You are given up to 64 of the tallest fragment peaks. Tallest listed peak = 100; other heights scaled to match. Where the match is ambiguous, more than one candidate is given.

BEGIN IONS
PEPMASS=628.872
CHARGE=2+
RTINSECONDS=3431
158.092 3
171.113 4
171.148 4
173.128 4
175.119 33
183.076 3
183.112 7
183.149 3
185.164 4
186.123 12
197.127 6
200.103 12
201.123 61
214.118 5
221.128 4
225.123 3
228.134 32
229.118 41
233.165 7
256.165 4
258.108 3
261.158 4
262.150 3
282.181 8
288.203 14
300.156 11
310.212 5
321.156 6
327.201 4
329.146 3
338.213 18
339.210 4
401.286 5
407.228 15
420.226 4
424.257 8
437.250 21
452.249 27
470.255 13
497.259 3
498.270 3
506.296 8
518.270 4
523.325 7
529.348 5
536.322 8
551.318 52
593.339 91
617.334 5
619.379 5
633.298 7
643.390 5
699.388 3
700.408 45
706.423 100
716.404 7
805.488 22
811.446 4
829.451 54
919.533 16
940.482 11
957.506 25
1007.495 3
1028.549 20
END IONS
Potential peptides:
1) (pyro)-QLLNVLGVVYR: 0.99
Modifications: cyclisation to pyroglutamate on the N-terminus; Calculated mass: 1255.7289 Da; Share of listed intensity explained: 50%; Bond coverage: 8 of 10; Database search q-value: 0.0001; Order not fixed by the main ion series: Q1-L2, V9-Y10
Fragment ions: y1 (175.12), y3 (437.25), y4 (536.32), y5 (593.34), y6 (706.42), y7 (805.49), y8 (919.53), b2 (225.12), b4 (452.25), b5 (551.32), y1-NH3 (158.09), y2-NH3 (321.16), y3-NH3 (420.23), a2 (197.13), a3 (310.21), a4 (424.26), a5 (523.33), int(LG) (171.11), int(NV-CO) (186.12), int(NV) (214.12), int(LN) (228.13), int(GVV) (256.17), int(LNV) (327.20)

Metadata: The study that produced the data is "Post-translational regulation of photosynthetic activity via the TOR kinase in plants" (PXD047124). The sample is from Nicotiana benthamiana. Recorded for this sample: material: leaf; treatment: biotin labelling; time: 2 h; extract: streptavidin enrichment of biotinylated proteins. The digest was prepared with trypsin. The mass spectrometer used was Q Exactive, with HCD as the fragmentation method.